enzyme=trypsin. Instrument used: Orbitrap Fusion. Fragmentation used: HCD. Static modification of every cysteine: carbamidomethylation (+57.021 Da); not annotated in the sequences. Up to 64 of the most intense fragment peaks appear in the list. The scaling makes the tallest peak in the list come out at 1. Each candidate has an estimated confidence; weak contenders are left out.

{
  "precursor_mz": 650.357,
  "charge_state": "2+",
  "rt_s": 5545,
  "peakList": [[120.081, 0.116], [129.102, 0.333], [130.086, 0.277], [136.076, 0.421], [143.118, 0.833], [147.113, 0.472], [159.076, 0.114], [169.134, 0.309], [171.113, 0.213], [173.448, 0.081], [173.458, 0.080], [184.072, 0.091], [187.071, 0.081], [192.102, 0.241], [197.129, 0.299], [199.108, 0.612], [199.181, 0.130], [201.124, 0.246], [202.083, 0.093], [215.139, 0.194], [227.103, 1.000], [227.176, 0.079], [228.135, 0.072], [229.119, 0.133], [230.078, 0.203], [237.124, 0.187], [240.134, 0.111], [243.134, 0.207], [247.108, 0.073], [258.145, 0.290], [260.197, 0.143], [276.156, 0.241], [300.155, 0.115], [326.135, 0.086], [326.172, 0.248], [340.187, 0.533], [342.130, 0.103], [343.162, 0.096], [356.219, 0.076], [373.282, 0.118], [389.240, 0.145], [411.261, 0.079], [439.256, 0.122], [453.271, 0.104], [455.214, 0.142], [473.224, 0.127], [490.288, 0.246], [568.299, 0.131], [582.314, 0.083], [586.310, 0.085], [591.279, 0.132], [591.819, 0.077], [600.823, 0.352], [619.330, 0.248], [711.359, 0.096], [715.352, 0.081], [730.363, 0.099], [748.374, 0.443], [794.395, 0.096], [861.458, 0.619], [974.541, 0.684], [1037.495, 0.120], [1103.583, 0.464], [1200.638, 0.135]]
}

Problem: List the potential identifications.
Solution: {"VPELLEETLEK": 0.99}

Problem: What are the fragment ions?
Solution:
ion	m/z
y(1)-H2O	129.10
y(1)-NH3	130.09
y(1)	147.11
a(2)	169.13
b(2)	197.13
int(PE-CO)	199.11
int(LL-CO)	199.18
int(TL)	215.14
int(PE)	227.10
int(LL)	227.18
int(EL)	243.13
y(2)-H2O	258.15
y(2)	276.16
b(3)	326.17
int(PEL)	340.19
int(ELL)	356.22
y(3)	389.24
a(4)	411.26
b(4)	439.26
int(PELL)	453.27
int(LEET)	473.22
y(4)	490.29
int(PELLE)	582.31
y(10)-H2O++	591.82
y(10)++	600.82
y(5)	619.33
int(PELLEE)	711.36
y(6)-H2O	730.36
y(6)	748.37
y(7)	861.46
y(8)	974.54
y(9)	1103.58
y(10)	1200.64

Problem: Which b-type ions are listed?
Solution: b2, b3 and b4.

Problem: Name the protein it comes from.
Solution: N5-carboxyaminoimidazole ribonucleotide mutase (purE, D5RA31), residues 40 to 50.

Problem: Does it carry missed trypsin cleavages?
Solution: Missed cleavages: none.